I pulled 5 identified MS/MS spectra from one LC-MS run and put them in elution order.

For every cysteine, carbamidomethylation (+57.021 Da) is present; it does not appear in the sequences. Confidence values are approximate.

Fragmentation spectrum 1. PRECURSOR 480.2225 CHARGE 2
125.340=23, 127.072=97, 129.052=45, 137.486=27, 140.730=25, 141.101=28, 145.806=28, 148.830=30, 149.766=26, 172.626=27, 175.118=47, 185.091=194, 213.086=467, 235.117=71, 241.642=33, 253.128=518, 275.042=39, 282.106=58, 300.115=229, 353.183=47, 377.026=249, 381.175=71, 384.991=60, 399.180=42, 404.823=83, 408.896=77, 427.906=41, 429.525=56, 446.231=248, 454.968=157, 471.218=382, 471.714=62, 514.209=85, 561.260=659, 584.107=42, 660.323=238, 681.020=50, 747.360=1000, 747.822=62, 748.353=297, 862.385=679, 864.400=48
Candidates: {"PDSVDAAER": 0.99}
Interpreted peaks:
125.340=23 <unassigned>, 127.072=97 <unassigned>, 129.052=45 <unassigned>, 137.486=27 <unassigned>, 140.730=25 <unassigned>, 141.101=28 <unassigned>, 145.806=28 <unassigned>, 148.830=30 <unassigned>, 149.766=26 <unassigned>, 172.626=27 <unassigned>, 175.118=47 <y1>, 185.091=194 <a2>, 213.086=467 <b2>, 235.117=71 <unassigned>, 241.642=33 <unassigned>, 253.128=518 <unassigned>, 275.042=39 <unassigned>, 282.106=58 <b3-18>, 300.115=229 <b3>, 353.183=47 <unassigned>, 377.026=249 <unassigned>, 381.175=71 <b4-18>, 384.991=60 <unassigned>, 399.180=42 <b4>, 404.823=83 <unassigned>, 408.896=77 <unassigned>, 427.906=41 <unassigned>, 429.525=56 <unassigned>, 446.231=248 <y4>, 454.968=157 <unassigned>, 471.218=382 <p-18^2+>, 471.714=62 <p-17^2+>, 514.209=85 <b5>, 561.260=659 <y5>, 584.107=42 <unassigned>, 660.323=238 <y6>, 681.020=50 <unassigned>, 747.360=1000 <y7>, 747.822=62 <unassigned>, 748.353=297 <unassigned>, 862.385=679 <y8>, 864.400=48 <unassigned>

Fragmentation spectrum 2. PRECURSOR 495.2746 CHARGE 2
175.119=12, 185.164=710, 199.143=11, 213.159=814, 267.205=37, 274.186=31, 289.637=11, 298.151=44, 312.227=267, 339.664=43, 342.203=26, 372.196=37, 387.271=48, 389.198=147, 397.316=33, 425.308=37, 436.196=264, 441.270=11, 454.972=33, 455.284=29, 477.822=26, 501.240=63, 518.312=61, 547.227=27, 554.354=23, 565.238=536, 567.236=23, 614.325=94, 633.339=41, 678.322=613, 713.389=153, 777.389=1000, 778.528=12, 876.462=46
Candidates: {"LVVIEGM[+15.9949]GR": 0.99}
Interpreted peaks:
175.119=12 <y1>, 185.164=710 <a2>, 199.143=11 <int. VV>, 213.159=814 <b2>, 267.205=37 <unassigned>, 274.186=31 <unassigned>, 289.637=11 <unassigned>, 298.151=44 <unassigned>, 312.227=267 <b3>, 339.664=43 <y6^2+>, 342.203=26 <int. VIE>, 372.196=37 <y4-64>, 387.271=48 <unassigned>, 389.198=147 <y7^2+>, 397.316=33 <a4>, 425.308=37 <b4>, 436.196=264 <y4>, 441.270=11 <int. VVIE>, 454.972=33 <unassigned>, 455.284=29 <unassigned>, 477.822=26 <unassigned>, 501.240=63 <y5-64>, 518.312=61 <unassigned>, 547.227=27 <y5-18>, 554.354=23 <b5>, 565.238=536 <y5>, 567.236=23 <unassigned>, 614.325=94 <y6-64>, 633.339=41 <unassigned>, 678.322=613 <y6>, 713.389=153 <y7-64>, 777.389=1000 <y7>, 778.528=12 <unassigned>, 876.462=46 <y8>

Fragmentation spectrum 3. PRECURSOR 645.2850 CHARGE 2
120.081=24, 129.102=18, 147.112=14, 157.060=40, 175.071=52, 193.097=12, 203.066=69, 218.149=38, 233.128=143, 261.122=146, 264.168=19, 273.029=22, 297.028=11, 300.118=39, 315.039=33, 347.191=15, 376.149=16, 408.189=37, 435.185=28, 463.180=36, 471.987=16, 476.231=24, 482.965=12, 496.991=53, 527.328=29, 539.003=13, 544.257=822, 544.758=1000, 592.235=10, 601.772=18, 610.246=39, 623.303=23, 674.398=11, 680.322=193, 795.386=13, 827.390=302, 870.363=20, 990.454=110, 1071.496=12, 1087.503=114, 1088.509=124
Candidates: {"SDPYFGFEEAK": 0.99}
Interpreted peaks:
120.081=24 <immonium F>, 129.102=18 <y1-18>, 147.112=14 <y1>, 157.060=40 <unassigned>, 175.071=52 <a2>, 193.097=12 <unassigned>, 203.066=69 <b2>, 218.149=38 <y2>, 233.128=143 <int. PY-28>, 261.122=146 <int. PY>, 264.168=19 <unassigned>, 273.029=22 <unassigned>, 297.028=11 <unassigned>, 300.118=39 <b3>, 315.039=33 <unassigned>, 347.191=15 <y3>, 376.149=16 <int. DPY>, 408.189=37 <int. PYF>, 435.185=28 <a4>, 463.180=36 <b4>, 471.987=16 <unassigned>, 476.231=24 <y4>, 482.965=12 <unassigned>, 496.991=53 <unassigned>, 527.328=29 <unassigned>, 539.003=13 <unassigned>, 544.257=822 <y9^2+>, 544.758=1000 <y9^2+ isotope>, 592.235=10 <b5-18>, 601.772=18 <y10^2+>, 610.246=39 <b5>, 623.303=23 <y5>, 674.398=11 <unassigned>, 680.322=193 <y6>, 795.386=13 <unassigned>, 827.390=302 <y7>, 870.363=20 <unassigned>, 990.454=110 <y8>, 1071.496=12 <unassigned>, 1087.503=114 <y9>, 1088.509=124 <y9 isotope>

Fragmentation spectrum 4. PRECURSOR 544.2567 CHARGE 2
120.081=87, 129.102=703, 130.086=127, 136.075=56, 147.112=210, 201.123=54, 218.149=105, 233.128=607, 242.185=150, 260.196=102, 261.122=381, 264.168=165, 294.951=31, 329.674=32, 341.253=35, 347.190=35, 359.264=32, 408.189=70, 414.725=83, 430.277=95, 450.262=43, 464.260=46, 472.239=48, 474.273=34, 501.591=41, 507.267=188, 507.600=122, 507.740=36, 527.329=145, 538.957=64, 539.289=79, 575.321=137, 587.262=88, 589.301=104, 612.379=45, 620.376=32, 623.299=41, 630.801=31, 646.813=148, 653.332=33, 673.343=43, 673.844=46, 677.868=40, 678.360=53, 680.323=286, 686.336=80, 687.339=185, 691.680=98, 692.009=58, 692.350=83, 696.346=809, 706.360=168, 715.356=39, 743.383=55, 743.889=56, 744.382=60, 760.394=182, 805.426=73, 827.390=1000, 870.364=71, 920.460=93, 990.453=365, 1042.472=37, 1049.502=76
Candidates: {"PYFGFEEAK": 0.99}
Interpreted peaks:
120.081=87 <immonium F>, 129.102=703 <y1-18>, 130.086=127 <y1-17>, 136.075=56 <immonium Y>, 147.112=210 <y1>, 201.123=54 <y2-17>, 218.149=105 <y2>, 233.128=607 <a2>, 242.185=150 <unassigned>, 260.196=102 <unassigned>, 261.122=381 <b2>, 264.168=165 <unassigned>, 294.951=31 <unassigned>, 329.674=32 <unassigned>, 341.253=35 <unassigned>, 347.190=35 <y3>, 359.264=32 <unassigned>, 408.189=70 <b3>, 414.725=83 <unassigned>, 430.277=95 <unassigned>, 450.262=43 <unassigned>, 464.260=46 <unassigned>, 472.239=48 <unassigned>, 474.273=34 <unassigned>, 501.591=41 <unassigned>, 507.267=188 <unassigned>, 507.600=122 <unassigned>, 507.740=36 <unassigned>, 527.329=145 <unassigned>, 538.957=64 <unassigned>, 539.289=79 <unassigned>, 575.321=137 <unassigned>, 587.262=88 <unassigned>, 589.301=104 <unassigned>, 612.379=45 <unassigned>, 620.376=32 <unassigned>, 623.299=41 <y5>, 630.801=31 <unassigned>, 646.813=148 <unassigned>, 653.332=33 <unassigned>, 673.343=43 <unassigned>, 673.844=46 <unassigned>, 677.868=40 <unassigned>, 678.360=53 <unassigned>, 680.323=286 <y6>, 686.336=80 <unassigned>, 687.339=185 <unassigned>, 691.680=98 <unassigned>, 692.009=58 <unassigned>, 692.350=83 <unassigned>, 696.346=809 <unassigned>, 706.360=168 <unassigned>, 715.356=39 <unassigned>, 743.383=55 <unassigned>, 743.889=56 <unassigned>, 744.382=60 <unassigned>, 760.394=182 <unassigned>, 805.426=73 <unassigned>, 827.390=1000 <y7>, 870.364=71 <b7>, 920.460=93 <unassigned>, 990.453=365 <y8>, 1042.472=37 <unassigned>, 1049.502=76 <unassigned>

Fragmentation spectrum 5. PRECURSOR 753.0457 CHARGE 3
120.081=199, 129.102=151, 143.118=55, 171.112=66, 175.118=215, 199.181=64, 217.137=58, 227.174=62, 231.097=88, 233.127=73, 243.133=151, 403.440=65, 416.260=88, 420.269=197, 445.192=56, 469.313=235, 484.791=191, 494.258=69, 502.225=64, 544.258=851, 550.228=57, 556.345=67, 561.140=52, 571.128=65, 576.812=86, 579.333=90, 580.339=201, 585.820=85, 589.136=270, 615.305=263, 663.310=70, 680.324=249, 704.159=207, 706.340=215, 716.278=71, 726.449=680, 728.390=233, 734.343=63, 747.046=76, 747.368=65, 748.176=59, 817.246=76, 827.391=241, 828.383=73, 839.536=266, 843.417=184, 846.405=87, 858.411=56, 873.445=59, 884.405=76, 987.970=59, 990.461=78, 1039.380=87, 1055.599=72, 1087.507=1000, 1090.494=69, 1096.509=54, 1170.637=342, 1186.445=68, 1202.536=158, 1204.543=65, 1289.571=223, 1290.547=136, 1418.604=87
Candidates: {"[+42.0106]-GAKAVSAVLESDPYFGFEEAK": 0.90}
Interpreted peaks:
120.081=199 <immonium F>, 129.102=151 <y1-18>, 143.118=55 <unassigned>, 171.112=66 <unassigned>, 175.118=215 <unassigned>, 199.181=64 <unassigned>, 217.137=58 <unassigned>, 227.174=62 <unassigned>, 231.097=88 <unassigned>, 233.127=73 <unassigned>, 243.133=151 <unassigned>, 403.440=65 <unassigned>, 416.260=88 <unassigned>, 420.269=197 <unassigned>, 445.192=56 <int. LESD>, 469.313=235 <unassigned>, 484.791=191 <unassigned>, 494.258=69 <unassigned>, 502.225=64 <unassigned>, 544.258=851 <y9^2+>, 550.228=57 <unassigned>, 556.345=67 <unassigned>, 561.140=52 <unassigned>, 571.128=65 <unassigned>, 576.812=86 <unassigned>, 579.333=90 <unassigned>, 580.339=201 <unassigned>, 585.820=85 <unassigned>, 589.136=270 <unassigned>, 615.305=263 <unassigned>, 663.310=70 <unassigned>, 680.324=249 <y6>, 704.159=207 <unassigned>, 706.340=215 <unassigned>, 716.278=71 <unassigned>, 726.449=680 <unassigned>, 728.390=233 <unassigned>, 734.343=63 <unassigned>, 747.046=76 <unassigned>, 747.368=65 <p-17^3+>, 748.176=59 <unassigned>, 817.246=76 <unassigned>, 827.391=241 <y7>, 828.383=73 <unassigned>, 839.536=266 <unassigned>, 843.417=184 <unassigned>, 846.405=87 <unassigned>, 858.411=56 <unassigned>, 873.445=59 <unassigned>, 884.405=76 <unassigned>, 987.970=59 <unassigned>, 990.461=78 <y8>, 1039.380=87 <unassigned>, 1055.599=72 <unassigned>, 1087.507=1000 <y9>, 1090.494=69 <unassigned>, 1096.509=54 <unassigned>, 1170.637=342 <unassigned>, 1186.445=68 <unassigned>, 1202.536=158 <y10>, 1204.543=65 <unassigned>, 1289.571=223 <y11>, 1290.547=136 <unassigned>, 1418.604=87 <y12>

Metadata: The sample is from Homo sapiens. Precursor fragmentation: HCD.